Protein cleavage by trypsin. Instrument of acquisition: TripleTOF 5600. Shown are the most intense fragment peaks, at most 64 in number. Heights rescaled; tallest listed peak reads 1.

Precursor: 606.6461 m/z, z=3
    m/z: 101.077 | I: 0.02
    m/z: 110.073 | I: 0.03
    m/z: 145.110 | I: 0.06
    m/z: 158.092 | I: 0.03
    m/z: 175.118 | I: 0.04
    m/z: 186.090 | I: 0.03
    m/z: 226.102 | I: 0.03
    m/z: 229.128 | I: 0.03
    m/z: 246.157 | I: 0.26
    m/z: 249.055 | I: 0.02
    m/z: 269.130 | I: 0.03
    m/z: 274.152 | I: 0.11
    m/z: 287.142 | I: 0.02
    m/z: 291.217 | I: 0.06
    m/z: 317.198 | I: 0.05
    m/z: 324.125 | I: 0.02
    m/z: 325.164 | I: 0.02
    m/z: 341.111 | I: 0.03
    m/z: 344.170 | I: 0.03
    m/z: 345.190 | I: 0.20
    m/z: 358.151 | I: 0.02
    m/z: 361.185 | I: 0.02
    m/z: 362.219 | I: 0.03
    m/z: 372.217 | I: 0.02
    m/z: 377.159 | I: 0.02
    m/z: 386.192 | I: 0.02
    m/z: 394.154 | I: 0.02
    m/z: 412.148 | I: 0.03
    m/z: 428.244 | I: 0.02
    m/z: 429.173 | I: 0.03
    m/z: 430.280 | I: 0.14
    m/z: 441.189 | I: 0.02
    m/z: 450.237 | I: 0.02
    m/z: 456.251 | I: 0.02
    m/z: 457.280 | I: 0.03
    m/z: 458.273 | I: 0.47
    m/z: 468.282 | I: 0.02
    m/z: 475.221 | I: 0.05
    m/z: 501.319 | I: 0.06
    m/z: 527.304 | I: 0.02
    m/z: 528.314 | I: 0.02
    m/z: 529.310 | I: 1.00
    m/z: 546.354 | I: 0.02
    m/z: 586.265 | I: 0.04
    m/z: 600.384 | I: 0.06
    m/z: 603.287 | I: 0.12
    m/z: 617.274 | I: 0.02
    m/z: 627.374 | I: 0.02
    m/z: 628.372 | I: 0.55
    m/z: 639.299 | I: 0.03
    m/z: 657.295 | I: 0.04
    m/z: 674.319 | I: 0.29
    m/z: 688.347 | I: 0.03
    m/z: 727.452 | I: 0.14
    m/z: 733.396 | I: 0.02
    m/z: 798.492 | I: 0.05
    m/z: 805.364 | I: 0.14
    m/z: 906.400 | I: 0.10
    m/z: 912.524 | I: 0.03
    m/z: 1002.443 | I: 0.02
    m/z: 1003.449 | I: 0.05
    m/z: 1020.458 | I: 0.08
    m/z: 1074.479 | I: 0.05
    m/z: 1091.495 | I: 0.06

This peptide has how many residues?
Peptide length = 16 residues.

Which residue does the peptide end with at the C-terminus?
R (arginine).

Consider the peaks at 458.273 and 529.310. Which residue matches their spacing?
The residue mass of alanine (A) is 71.037, which matches the gap of 71.037.

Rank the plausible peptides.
{"[+144.1021]-EALAVVANTMAQNDAR": 0.99}

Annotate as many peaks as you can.
529.310 b4
628.372 b5
458.273 b3
674.319 y6
246.157 y2
345.190 b2
727.452 b6
430.280 a3
805.364 y7
603.287 y5
274.152 b1
906.400 y8
1020.458 y9
600.384 a5
145.110 intact tag
1091.495 y10
501.319 a4
475.221 y4
1074.479 y10-NH3
798.492 b7
317.198 a2
586.265 y5-NH3
175.118 y1
657.295 y6-NH3
158.092 y1-NH3
912.524 b8
229.128 y2-NH3
429.173 int(AQND)
361.185 y3
1002.443 y9-H2O

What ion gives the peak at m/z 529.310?
The peak at m/z 529.310 is the ion b4, which here means the first 4 residues (EALA), charge 1+.

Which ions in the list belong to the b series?
b1, b2, b3, b4, b5, b6, b7 and b8.

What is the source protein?
Beta sliding clamp (DN052_12735, A0A2W1KDE2), residues 136 to 151.